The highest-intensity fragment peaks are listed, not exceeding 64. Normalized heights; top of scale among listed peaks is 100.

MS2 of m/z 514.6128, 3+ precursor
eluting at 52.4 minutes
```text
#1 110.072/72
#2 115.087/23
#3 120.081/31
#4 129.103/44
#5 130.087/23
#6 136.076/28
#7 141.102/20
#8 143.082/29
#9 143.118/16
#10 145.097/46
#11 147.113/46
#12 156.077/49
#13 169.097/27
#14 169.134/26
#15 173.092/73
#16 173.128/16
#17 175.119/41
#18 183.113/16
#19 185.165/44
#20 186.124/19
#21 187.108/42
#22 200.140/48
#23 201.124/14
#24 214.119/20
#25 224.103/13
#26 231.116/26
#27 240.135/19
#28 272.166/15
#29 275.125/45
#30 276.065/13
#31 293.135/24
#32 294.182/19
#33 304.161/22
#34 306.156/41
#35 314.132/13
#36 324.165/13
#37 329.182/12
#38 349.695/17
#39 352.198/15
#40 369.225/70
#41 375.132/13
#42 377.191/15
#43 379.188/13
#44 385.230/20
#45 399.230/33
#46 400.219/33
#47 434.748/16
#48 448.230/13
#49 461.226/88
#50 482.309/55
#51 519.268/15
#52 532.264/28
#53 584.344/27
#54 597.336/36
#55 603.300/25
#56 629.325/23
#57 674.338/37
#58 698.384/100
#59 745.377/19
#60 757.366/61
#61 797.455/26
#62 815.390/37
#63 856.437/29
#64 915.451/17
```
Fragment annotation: 698.384 (b7), 461.226 (y4), 110.072 (Imm-H), 156.077 (y1), 275.125 (y2-H2O), 306.156 (internal PAH), 674.338 (y7), 400.219 (b4), 399.230 (b8^2+), 143.082 (b2), 532.264 (y5), 584.344 (b6), 797.455 (b8), 231.116 (y4^2+), 603.300 (y6), 293.135 (y2), 115.087 (a2), 214.119 (internal AAA), 240.135 (internal AAP), 745.377 (y8), 349.695 (b7^2+), 434.748 (b9^2+), 377.191 (internal APAH), 329.182 (b3)
Candidates:
1. AAK[Carboxymethyl]AIANVAAAAPAHH | moderate
Neutral mass: 1540.817 Da

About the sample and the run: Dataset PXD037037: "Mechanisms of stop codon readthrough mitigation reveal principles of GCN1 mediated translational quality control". Organisms in this study: Caenorhabditis elegans and Homo sapiens. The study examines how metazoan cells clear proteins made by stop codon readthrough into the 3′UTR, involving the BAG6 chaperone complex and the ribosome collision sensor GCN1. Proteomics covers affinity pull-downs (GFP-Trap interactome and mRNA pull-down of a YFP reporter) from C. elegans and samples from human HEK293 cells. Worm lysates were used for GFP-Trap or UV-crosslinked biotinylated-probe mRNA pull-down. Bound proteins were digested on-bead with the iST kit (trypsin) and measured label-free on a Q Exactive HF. Peptides were generated by digestion with trypsin. The instrument was Q Exactive HF, and the fragmentation method was HCD.